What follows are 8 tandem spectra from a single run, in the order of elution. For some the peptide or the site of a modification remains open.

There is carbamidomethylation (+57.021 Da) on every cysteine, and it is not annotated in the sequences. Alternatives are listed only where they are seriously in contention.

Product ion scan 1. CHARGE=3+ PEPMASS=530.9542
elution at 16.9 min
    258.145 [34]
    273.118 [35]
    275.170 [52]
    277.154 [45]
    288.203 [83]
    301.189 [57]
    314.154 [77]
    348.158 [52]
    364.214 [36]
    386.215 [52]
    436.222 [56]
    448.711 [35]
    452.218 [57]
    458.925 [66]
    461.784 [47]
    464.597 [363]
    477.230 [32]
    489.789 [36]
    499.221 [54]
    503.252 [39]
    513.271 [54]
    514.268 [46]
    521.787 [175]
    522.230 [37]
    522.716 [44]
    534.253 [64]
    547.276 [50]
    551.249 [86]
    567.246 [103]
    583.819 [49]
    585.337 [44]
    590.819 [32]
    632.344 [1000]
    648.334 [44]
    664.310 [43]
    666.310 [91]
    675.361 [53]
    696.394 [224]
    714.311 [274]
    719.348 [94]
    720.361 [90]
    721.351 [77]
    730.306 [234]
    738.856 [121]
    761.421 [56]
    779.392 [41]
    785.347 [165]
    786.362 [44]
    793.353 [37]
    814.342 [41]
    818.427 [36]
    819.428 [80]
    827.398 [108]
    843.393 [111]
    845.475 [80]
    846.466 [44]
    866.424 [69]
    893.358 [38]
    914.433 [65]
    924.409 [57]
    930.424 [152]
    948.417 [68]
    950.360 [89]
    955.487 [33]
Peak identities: 955.487 (y9); 590.819 (y11^2 +PK); 277.154 (y5-H2O^2)
Assignment: EAPLPKPAESAPEVR (0.60) / something unlisted (0.40)
Observed mass: 1589.841 Da
Probable co-eluting peptide: M(+15.99)SIYDASMK/2 at m/z 531.23, with 348.158 (b3); 436.222 (y4); 551.249 (y5); 714.311 (y6); 827.398 (y7); 914.433 (y8)

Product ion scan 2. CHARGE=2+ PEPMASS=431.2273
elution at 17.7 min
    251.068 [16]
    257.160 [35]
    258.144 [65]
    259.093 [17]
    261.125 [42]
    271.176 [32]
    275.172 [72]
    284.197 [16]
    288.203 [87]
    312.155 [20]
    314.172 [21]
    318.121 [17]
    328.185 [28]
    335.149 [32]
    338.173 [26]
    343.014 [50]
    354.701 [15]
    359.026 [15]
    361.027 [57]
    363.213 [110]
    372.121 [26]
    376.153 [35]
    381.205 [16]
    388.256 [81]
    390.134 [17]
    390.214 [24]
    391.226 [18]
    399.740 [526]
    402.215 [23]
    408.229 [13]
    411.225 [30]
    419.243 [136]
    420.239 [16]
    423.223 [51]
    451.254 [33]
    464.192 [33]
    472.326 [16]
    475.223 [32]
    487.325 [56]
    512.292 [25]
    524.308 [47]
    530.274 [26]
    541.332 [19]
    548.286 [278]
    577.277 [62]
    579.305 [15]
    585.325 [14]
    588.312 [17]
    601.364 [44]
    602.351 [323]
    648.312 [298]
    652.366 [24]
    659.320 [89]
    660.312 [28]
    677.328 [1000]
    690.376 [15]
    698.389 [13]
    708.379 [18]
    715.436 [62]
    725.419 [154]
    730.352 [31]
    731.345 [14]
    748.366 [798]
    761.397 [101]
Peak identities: 288.203 (y2 +LR); 419.243 (y3 +M); 548.286 (y4 +E); 677.328 (y5 +E); 748.366 (y6 +A); 314.172 (b3 +LAE); 271.176 (y2-NH3); 402.215 (y3-NH3); 530.274 (y4-H2O); 659.320 (y5-H2O); 730.352 (y6-H2O); 731.345 (y6-NH3); 259.093 (int(EE)); 372.121 (int(EEM-H2O)); 390.134 (int(EEM))
Assignment: LAEEMLR (0.99)
Intensity explained: 47%; Cleavages seen: 5 of 6; Observed mass: 860.440 Da
Probable co-eluting peptide: M(+15.99)IDVLQK/2 at m/z 431.74, with 261.125 (b2); 275.172 (y2); 376.153 (b3); 388.256 (y3); 475.223 (b4); 487.325 (y4); 602.351 (y5); 715.436 (y6)

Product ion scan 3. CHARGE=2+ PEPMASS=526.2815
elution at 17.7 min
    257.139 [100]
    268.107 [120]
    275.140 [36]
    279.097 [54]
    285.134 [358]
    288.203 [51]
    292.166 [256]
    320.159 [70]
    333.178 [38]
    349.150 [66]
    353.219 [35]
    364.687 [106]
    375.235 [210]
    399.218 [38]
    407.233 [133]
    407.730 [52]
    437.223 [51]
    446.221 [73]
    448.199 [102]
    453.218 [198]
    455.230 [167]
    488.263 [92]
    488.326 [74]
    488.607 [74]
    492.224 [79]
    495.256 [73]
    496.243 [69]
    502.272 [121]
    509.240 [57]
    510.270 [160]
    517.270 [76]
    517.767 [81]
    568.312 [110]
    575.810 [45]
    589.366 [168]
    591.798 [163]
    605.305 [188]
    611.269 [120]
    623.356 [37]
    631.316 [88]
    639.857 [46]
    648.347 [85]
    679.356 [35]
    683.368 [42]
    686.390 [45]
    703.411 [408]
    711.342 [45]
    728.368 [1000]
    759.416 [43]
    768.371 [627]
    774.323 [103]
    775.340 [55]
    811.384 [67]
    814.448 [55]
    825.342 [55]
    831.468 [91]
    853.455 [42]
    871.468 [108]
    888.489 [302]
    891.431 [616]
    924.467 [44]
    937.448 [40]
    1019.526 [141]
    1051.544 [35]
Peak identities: 288.203 (y2 +LR); 375.235 (y3 +S); 589.366 (y5 +TL); 703.411 (y6 +N); 831.468 (y7 +Q); 888.489 (y8 +G); 349.150 (b3 +YGQ); 814.448 (y7-NH3); 407.233 (y7-H2O^2); 871.468 (y8-NH3); 517.270 (parent-H2O^2); 517.767 (parent-NH3^2)
Assignment: YGQNTLSLR (0.99)
Intensity explained: 21%; Cleavages seen: 6 of 8; Observed mass: 1050.548 Da

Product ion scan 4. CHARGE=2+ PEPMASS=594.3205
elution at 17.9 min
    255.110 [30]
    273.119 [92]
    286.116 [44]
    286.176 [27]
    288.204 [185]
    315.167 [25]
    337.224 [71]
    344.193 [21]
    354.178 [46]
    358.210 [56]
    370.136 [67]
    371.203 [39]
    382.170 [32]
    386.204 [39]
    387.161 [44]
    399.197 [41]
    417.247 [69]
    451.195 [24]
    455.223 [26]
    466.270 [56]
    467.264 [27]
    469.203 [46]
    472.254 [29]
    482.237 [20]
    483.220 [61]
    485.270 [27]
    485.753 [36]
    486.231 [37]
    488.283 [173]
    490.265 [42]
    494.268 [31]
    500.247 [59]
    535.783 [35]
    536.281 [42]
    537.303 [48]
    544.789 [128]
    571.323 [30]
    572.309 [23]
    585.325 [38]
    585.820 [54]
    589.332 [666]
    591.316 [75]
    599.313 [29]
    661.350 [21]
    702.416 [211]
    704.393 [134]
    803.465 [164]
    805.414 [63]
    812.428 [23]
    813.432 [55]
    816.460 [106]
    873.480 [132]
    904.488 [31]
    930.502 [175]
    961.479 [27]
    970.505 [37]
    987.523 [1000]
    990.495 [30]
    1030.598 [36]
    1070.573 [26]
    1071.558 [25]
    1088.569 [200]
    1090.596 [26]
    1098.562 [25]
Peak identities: 288.204 (y2 +IR); 417.247 (y3 +E); 488.283 (y4 +A); 589.332 (y5 +T); 702.416 (y6 +I); 816.460 (y7 +N); 873.480 (y8 +G); 930.502 (y9 +G); 987.523 (y10 +G); 494.268 (y10^2); 1088.569 (y11 +T); 544.789 (y11^2); 315.167 (b4); 486.231 (b6 +GN); 599.313 (b7 +I); 571.323 (y5-H2O); 572.309 (y5-NH3); 970.505 (y10-NH3); 485.753 (y10-NH3^2); 535.783 (y11-H2O^2); 536.281 (y11-NH3^2); 354.178 (b5-H2O); 469.203 (b6-NH3); 273.119 (int(TGGG)); 286.116 (int(GGGN)); 286.176 (int(ITA)); 386.204 (int(GNIT))
Assignment: VTGGGNITAEIR (0.99)
Intensity explained: 69%; Cleavages seen: 10 of 11; Observed mass: 1186.626 Da

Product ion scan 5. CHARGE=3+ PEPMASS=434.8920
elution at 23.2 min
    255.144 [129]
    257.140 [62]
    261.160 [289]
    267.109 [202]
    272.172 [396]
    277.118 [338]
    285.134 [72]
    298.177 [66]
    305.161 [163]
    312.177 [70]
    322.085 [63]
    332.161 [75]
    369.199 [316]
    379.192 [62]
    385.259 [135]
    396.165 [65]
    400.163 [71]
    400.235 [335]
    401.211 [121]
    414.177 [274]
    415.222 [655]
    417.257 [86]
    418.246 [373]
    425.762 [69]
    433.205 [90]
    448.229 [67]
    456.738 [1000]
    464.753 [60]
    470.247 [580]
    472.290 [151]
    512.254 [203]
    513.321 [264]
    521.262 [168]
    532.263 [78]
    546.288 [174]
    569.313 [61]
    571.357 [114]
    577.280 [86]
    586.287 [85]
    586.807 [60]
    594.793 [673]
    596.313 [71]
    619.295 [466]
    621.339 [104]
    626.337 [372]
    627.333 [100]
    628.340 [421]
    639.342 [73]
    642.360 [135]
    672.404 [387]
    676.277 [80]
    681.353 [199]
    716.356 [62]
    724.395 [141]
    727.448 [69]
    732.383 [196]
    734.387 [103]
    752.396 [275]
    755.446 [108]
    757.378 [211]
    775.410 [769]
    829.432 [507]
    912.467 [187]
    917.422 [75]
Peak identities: 312.177 (y2 +HR); 369.199 (y3 +G); 470.247 (y4 +T); 569.313 (y5 +V); 626.337 (y6 +G); 757.378 (y7 +M); 379.192 (y7^2); 401.211 (y11^3); 433.205 (b4); 546.288 (b5 +I); 305.161 (y6-NH3^2)
Assignment: TPSFIMGVTGHR (0.98)
Intensity explained: 16%; Cleavages seen: 8 of 11; Observed mass: 1301.654 Da

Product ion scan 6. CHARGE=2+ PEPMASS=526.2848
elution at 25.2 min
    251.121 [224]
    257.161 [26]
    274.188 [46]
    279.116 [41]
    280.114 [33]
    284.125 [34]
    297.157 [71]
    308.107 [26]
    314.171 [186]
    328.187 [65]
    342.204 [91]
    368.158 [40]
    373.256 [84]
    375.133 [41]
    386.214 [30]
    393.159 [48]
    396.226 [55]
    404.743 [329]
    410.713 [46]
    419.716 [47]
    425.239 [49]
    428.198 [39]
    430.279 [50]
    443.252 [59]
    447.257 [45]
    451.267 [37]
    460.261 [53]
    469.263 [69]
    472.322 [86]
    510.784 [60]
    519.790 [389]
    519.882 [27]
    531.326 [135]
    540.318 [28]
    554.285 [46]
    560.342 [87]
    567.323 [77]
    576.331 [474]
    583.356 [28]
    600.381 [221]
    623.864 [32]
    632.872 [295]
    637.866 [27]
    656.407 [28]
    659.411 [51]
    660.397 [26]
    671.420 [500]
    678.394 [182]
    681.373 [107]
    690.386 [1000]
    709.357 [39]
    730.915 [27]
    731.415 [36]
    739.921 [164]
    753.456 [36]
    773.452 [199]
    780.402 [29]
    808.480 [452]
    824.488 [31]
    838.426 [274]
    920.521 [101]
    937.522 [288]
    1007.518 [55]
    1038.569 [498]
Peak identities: 447.257 (y4); 560.342 (y5 +I); 659.411 (y6 +V); 773.452 (y7 +N); 920.521 (y8 +F); 279.116 (b2 +MF); 393.159 (b3 +N); 251.121 (a2)
Assignment: MFNVINVSK (0.90)
Intensity explained: 10%; Cleavages seen: 5 of 8; Observed mass: 1050.555 Da
Probable co-eluting peptide: VVDLLTEHAQVVVR/3 at m/z 526.64, with 274.188 (y2); 314.171 (b3); 373.256 (y3); 472.322 (y4); 600.381 (y5); 671.420 (y6); 808.480 (y7); 937.522 (y8); 1038.569 (y9)

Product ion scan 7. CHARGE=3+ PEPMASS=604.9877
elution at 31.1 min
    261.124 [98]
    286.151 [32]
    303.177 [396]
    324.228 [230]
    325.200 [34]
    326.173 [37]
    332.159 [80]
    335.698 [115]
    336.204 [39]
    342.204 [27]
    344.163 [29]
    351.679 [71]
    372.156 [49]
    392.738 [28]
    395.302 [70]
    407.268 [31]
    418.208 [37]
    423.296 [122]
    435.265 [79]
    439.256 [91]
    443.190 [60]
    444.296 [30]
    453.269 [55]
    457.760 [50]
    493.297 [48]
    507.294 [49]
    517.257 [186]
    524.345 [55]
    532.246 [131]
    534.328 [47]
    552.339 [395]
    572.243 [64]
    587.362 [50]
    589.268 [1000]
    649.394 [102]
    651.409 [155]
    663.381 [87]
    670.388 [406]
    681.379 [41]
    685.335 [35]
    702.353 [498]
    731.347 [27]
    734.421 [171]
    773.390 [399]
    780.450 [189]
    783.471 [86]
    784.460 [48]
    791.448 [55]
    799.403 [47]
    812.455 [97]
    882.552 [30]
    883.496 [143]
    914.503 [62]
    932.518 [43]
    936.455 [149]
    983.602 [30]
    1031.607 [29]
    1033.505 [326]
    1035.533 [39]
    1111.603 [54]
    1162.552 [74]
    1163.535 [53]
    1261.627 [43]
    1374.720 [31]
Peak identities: 303.177 (y2 +QR); 418.208 (y3 +D); 532.246 (y4 +N); 589.268 (y5 +G); 702.353 (y6 +L); 351.679 (y6^2); 773.390 (y7 +A); 936.455 (y8 +Y); 1033.505 (y9 +P); 517.257 (y9^2); 1162.552 (y10 +E); 1261.627 (y11 +V); 326.173 (b3 +VEP); 439.256 (b4 +L); 552.339 (b5 +L); 651.409 (b6 +V); 780.450 (b7 +E); 1111.603 (b10 +PYA); 286.151 (y2-NH3); 572.243 (y5-NH3); 685.335 (y6-NH3); 534.328 (b5-H2O); 524.345 (a5); 261.124 (int(PY)); 324.228 (int(PLL)); 332.159 (int(PYA)); 342.204 (int(LVE)); 423.296 (int(PLLV)); 453.269 (int(EPLL)); 649.394 (int(PLLVEP))
Assignment: VEPLLVEPYALGNDQR (0.99)
Intensity explained: 69%; Cleavages seen: 12 of 15; Observed mass: 1811.941 Da
Probable co-eluting peptide: HVVVIDAPTVLPEGVLR/3 at m/z 605.36, with 336.204 (b3); 444.296 (y4); 663.381 (b6); 670.388 (y6); 734.421 (b7); 783.471 (y7); 932.518 (b9)

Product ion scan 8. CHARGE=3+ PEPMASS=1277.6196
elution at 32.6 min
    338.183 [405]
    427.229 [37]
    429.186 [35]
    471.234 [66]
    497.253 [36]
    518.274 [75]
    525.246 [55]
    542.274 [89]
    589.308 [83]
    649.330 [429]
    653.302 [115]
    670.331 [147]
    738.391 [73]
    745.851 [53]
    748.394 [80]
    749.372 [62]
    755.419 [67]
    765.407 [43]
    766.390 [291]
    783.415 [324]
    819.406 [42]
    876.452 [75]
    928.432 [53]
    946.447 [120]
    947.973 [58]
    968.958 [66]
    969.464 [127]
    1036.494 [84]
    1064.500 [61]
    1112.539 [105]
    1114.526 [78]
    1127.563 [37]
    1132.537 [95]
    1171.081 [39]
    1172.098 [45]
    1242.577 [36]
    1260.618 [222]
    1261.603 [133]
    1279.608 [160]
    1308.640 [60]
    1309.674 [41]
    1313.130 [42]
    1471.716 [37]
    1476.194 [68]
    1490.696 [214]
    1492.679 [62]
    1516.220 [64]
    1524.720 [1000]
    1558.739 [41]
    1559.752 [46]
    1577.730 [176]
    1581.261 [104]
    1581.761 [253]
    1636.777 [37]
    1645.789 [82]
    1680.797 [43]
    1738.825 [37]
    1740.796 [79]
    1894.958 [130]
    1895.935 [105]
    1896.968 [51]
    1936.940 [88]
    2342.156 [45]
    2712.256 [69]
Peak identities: 338.183 (y2 +YR); 649.330 (y5 +PVD); 748.394 (y6 +V); 876.452 (y8 +GA); 1036.494 (y9 +C); 1490.696 (y13); 745.851 (y13^2); 1577.730 (y14 +S); 1740.796 (y15 +Y); 968.958 (y17^2 +PV); 1476.194 (y26^2); 1524.720 (y27^2 +P); 1581.261 (y28^2 +L); 1680.797 (y30^2 +AQ); 471.234 (b4); 542.274 (b5 +A); 670.331 (b6 +Q); 783.415 (b7 +L); 1894.958 (b17); 947.973 (b17^2); 1127.563 (b20^2 +PVY); 1171.081 (b21^2 +S); 1132.537 (y10-NH3); 1260.618 (y11-H2O); 1261.603 (y11-NH3); 1516.220 (y27-NH3^2); 1636.777 (y29-NH3^2); 525.246 (b5-NH3); 653.302 (b6-NH3); 765.407 (b7-H2O); 1738.825 (b32-NH3^2); 755.419 (a7); 427.229 (int(NAQL)); 429.186 (int(GWNA)); 969.464 (y17^2+i); 1581.761 (y28^2+i)
Assignment: LGWNAQLPPTERPAYAEPVYSPDELCGAVPVDYR (0.90)
Intensity explained: 71%; Cleavages seen: 14 of 33; Observed mass: 3829.837 Da

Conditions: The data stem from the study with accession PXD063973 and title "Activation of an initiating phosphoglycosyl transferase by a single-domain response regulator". Species of origin: Myxococcus xanthus DK 1622. Digestion of the proteins employed trypsin. Data were collected with HCD fragmentation on Orbitrap Exploris 480.